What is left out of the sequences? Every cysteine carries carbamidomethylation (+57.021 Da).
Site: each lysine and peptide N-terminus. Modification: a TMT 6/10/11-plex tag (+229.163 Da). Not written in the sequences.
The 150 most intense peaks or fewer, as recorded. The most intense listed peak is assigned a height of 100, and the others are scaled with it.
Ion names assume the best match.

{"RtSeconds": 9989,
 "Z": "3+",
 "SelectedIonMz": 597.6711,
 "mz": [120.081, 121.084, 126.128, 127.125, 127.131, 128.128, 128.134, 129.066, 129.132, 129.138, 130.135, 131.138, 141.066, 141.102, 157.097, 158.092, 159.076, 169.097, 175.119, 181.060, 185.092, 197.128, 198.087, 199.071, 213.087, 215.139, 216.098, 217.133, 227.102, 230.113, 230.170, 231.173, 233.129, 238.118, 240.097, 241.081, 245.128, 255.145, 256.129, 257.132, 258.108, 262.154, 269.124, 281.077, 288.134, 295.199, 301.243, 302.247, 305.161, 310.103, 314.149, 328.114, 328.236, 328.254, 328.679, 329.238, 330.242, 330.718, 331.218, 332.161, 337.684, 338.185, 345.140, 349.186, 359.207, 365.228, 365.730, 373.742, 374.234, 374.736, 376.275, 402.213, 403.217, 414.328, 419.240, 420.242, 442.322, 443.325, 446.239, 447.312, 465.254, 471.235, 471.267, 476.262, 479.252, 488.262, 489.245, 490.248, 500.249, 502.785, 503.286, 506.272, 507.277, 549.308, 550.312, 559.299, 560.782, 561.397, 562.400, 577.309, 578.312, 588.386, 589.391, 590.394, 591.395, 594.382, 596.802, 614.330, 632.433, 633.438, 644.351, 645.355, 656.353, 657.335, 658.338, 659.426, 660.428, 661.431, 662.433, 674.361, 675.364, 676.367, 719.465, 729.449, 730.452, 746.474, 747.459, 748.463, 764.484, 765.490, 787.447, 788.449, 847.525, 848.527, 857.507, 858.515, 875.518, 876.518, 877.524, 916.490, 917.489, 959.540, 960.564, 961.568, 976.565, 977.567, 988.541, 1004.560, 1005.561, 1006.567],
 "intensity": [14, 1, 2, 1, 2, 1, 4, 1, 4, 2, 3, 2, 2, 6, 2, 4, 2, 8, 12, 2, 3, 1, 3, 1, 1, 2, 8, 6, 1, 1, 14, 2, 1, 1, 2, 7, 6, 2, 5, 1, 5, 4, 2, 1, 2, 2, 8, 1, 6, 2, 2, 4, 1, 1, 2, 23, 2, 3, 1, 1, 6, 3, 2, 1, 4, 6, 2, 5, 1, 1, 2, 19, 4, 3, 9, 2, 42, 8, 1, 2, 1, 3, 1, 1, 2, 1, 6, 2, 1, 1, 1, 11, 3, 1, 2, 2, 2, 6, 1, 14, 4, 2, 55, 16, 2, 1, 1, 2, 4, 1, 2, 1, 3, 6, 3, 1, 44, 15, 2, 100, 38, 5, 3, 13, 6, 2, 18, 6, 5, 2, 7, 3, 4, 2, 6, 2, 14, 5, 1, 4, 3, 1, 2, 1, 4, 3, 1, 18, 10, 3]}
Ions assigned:
| m/z | ion |
|---|---|
| 175.119 | y1 +R |
| 419.240 | y3 +PF |
| 506.272 | y4 +S |
| 577.309 | y5 +A |
| 674.361 | y6 +P |
| 337.684 | y6²⁺ |
| 787.447 | y7 +I |
| 916.490 | y8 +E |
| 329.238 | b1 +V |
| 442.322 | b2 +L |
| 589.391 | b3 +F |
| 660.428 | b4 +A |
| 747.459 | b5 +S |
| 875.518 | b6 +Q |
| 1004.560 | b7 +E |
| 158.092 | y1-NH3 |
| 305.161 | y2-NH3 |
| 402.213 | y3-NH3 |
| 488.262 | y4-H2O |
| 489.245 | y4-NH3 |
| 245.128 | y4-NH3²⁺ |
| 559.299 | y5-H2O |
| 656.353 | y6-H2O |
| 657.335 | y6-NH3 |
| 328.679 | y6-H2O²⁺ |
| 729.449 | b5-H2O |
| 857.507 | b6-H2O |
| 301.243 | a1 |
| 414.328 | a2 |
| 561.397 | a3 |
| 632.433 | a4 |
| 719.465 | a5 |
| 847.525 | a6 |
| 976.565 | a7 |
| 141.066 | int(AS-H2O) |
| 141.102 | int(PA-CO) |
| 157.097 | int(SP-CO) |
| 159.076 | int(AS) |
| 169.097 | int(PA) |
| 185.092 | int(SP) |
| 198.087 | int(SQ-H2O) |
| 216.098 | int(SQ) |
| 230.113 | int(QE-CO) |
| 238.118 | int(PAS-H2O) |
| 240.097 | int(QE-H2O) |
| 256.129 | int(PAS) |
| 258.108 | int(QE) |
| 314.149 | int(SPF-H2O) |
| 332.161 | int(SPF) |
| 345.140 | int(SQE) |
| 500.249 | int(PASPF) |
| 120.081 | immonium F |
| 230.170 | cleaved tag |
| 126.128 | reporter |
| 127.125 | reporter |
| 127.131 | reporter |
| 128.128 | reporter |
| 128.134 | reporter |
| 129.132 | reporter |
| 129.138 | reporter |
| 130.135 | reporter |
| 131.138 | reporter |
| 121.084 | immonium F isotope |
| 231.173 | cleaved tag isotope |
| 257.132 | int(PAS) isotope |
| 302.247 | a1 isotope |
| 330.242 | b1 isotope |
| 338.185 | y6²⁺ isotope |
| 403.217 | y3-NH3 isotope |
| 420.242 | y3 isotope |
| 443.325 | b2 isotope |
| 490.248 | y4-NH3 isotope |
| 507.277 | y4 isotope |
| 562.400 | a3 isotope |
| 578.312 | y5 isotope |
| 590.394 | b3 isotope |
| 591.395 | b3 2nd isotope |
| 633.438 | a4 isotope |
| 658.338 | y6-NH3 isotope |
| 661.431 | b4 isotope |
| 662.433 | b4 2nd isotope |
| 675.364 | y6 isotope |
| 676.367 | y6 2nd isotope |
| 730.452 | b5-H2O isotope |
| 748.463 | b5 isotope |
| 788.449 | y7 isotope |
| 848.527 | a6 isotope |
| 858.515 | b6-H2O isotope |
| 876.518 | b6 isotope |
| 877.524 | b6 2nd isotope |
| 917.489 | y8 isotope |
| 977.567 | a7 isotope |
| 1005.561 | b7 isotope |
| 1006.567 | b7 2nd isotope |
Suggested sequence: VLFASQEIPASPFR (0.99)
Elemental formula: C81[13C]4H132N19[15N]O22
Precursor error: -0.8 ppm
Source protein: Filamin-B (FLNB, O75369)
Location: 823-836
Order not fixed by the main ion series: P12-F13

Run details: Derived from Homo sapiens. Recorded for this sample: material: lung tissue; clinical group: never-smoker lung adenocarcinoma without EGFR or ALK alteration; extract: tryptic peptides, high-pH reversed-phase fraction, global proteome; fraction: 22. The protein sample was treated with trypsin for digestion. Measured on Q Exactive (HCD).